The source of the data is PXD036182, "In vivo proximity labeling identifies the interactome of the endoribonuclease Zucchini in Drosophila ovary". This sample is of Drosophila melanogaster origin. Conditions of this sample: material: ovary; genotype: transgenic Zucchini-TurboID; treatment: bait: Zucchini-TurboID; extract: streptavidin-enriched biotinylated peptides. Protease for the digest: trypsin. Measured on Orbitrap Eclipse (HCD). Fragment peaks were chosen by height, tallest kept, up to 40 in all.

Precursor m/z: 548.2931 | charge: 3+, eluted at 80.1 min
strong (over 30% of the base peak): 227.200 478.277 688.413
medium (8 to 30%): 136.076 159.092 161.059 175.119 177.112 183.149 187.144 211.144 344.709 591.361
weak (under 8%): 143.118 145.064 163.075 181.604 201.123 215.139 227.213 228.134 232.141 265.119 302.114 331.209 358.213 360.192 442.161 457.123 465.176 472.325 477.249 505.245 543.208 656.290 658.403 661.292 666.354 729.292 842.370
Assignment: ITYYDWLPLFVGR 99%
Chemical formula: C82H115N17O19 | Precursor mass error: +1.2 ppm | Cleavages seen: 9 of 12 | Measured neutral mass: 1641.857 Da
Peak identities: [(175.119, "y1 +R"), (232.141, "y2 +G"), (331.209, "y3 +V"), (478.277, "y4 +F"), (591.361, "y5 +L"), (688.413, "y6 +P"), (344.709, "y6 2+"), (215.139, "b2 +IT"), (656.290, "b5 +YYD"), (842.370, "b6 +W"), (360.192, "b3-H2O"), (187.144, "a2"), (183.149, "int. LP-CO"), (211.144, "int. LP"), (265.119, "int. TY"), (302.114, "int. DW"), (358.213, "int. PLF"), (442.161, "int. YYD"), (465.176, "int. YDW"), (543.208, "int. TYYD"), (136.076, "imm Y"), (159.092, "imm W")]